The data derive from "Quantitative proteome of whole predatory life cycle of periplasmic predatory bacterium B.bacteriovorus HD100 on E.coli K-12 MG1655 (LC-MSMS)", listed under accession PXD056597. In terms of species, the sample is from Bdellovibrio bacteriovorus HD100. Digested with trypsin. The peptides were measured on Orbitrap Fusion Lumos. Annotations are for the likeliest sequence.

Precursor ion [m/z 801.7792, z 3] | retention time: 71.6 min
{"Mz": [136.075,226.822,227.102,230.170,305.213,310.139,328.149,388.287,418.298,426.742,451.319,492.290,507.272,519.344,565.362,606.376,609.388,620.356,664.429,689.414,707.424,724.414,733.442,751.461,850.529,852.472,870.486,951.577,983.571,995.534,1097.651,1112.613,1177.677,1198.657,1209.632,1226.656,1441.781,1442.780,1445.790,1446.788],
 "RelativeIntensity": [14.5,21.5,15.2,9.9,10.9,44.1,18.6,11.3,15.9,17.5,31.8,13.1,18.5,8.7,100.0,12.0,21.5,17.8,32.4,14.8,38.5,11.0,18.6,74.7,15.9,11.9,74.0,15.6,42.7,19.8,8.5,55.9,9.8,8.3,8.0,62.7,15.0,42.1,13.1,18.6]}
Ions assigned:
| m/z | ion |
|---|---|
| 451.32 | y1+ +K(+304.21) |
| 565.36 | y2+ +N |
| 664.43 | y3+ +V |
| 751.46 | y4+ +S |
| 850.53 | y5+ +V |
| 951.58 | y6+ +T |
| 1177.68 | y8+ +PE |
| 418.30 | b1+ +(+304.21)-L |
| 519.34 | b2+ +T |
| 606.38 | b3+ +S |
| 707.42 | b4+ +T |
| 870.49 | b5+ +Y |
| 983.57 | b6+ +L |
| 1112.61 | b7+ +E |
| 1226.66 | b8+ +N |
| 689.41 | b4-H2O+ |
| 852.47 | b5-H2O+ |
| 1209.63 | b8-NH3+ |
| 1198.66 | a8+ |
| 227.10 | int(PE) |
| 310.14 | int(PET-H2O) |
| 328.15 | int(PET) |
| 136.08 | imm. Y |
| 305.21 | tag ion |
Matches: {"(+304.21)-LTSTYLENPETVSVNK(+304.21)": "99%"}
Modified residues: a TMTpro tag on the N-terminus and a TMTpro tag on K16
Mass error: -1.3 ppm
Share of listed intensity explained: 73%
Backbone bonds with an ion: 14 of 15
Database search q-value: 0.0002
Protein's organism: Bdellovibrio bacteriovorus
Order taken from the database: P9-E10